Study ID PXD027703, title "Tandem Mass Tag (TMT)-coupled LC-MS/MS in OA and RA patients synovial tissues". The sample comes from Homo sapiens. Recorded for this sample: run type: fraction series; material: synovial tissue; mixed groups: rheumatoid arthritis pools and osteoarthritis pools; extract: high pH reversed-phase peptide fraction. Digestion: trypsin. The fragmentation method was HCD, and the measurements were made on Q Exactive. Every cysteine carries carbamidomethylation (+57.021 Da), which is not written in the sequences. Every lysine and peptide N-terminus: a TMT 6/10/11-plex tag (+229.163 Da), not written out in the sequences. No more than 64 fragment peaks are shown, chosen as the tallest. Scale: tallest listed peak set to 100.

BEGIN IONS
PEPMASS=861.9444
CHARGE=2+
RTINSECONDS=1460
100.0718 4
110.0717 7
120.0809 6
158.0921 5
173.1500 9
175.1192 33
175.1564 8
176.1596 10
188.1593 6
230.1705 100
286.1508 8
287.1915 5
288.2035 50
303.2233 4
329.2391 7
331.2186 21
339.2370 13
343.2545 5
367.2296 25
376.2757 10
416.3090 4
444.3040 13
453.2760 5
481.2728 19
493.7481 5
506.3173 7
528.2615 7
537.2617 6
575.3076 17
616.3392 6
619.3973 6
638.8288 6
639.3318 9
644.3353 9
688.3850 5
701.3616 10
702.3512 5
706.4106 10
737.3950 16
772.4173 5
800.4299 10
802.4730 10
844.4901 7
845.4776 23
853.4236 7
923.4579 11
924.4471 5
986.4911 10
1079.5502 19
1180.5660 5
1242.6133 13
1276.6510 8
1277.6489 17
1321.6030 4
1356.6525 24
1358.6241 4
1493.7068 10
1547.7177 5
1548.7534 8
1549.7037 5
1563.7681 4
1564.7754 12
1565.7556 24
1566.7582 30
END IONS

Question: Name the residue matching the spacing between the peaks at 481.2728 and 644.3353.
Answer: The spacing of 163.0625 matches tyrosine (Y), whose residue mass is 163.0633.

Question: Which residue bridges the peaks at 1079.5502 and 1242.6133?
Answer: Spacing 163.0631 -> tyrosine (Y), residue mass 163.0633.

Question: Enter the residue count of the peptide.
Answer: The peptide has 13 residues.

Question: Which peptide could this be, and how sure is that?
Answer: {"HNYGVGESFTVQR": "99%"}

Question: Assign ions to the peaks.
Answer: 110.0717 Imm-H, 120.0809 Imm-F, 158.0921 y1-17, 175.1192 y1, 230.1705 cleaved tag, 286.1508 y2-17, 339.2370 a1, 367.2296 b1, 453.2760 a2, 481.2728 b2, 493.7481 b7^2, 528.2615 b8-18^2, 537.2617 b8^2, 616.3392 a3, 644.3353 b3, 701.3616 b4, 702.3512 b11-17^2, 737.3950 y6, 800.4299 b5, 853.4236 p-17^2, 923.4579 y8, 986.4911 b7, 1079.5502 y10, 1242.6133 y11, 1356.6525 y12, 1548.7534 b12

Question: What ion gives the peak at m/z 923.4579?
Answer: mz=923.4579; ion=y8; description=the last 8 residues (GESFTVQR), charge 1+

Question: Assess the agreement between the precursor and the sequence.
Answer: Calculated m/z 861.9417 implies an error of +3.1 ppm.

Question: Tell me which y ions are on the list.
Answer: y1, y6, y8, y10, y11 and y12.

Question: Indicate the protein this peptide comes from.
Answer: HLA class II histocompatibility antigen, DR beta 3 chain (HLA-DRB3, P79483), residues 110 to 122; it is shared, with other genes numbering 1.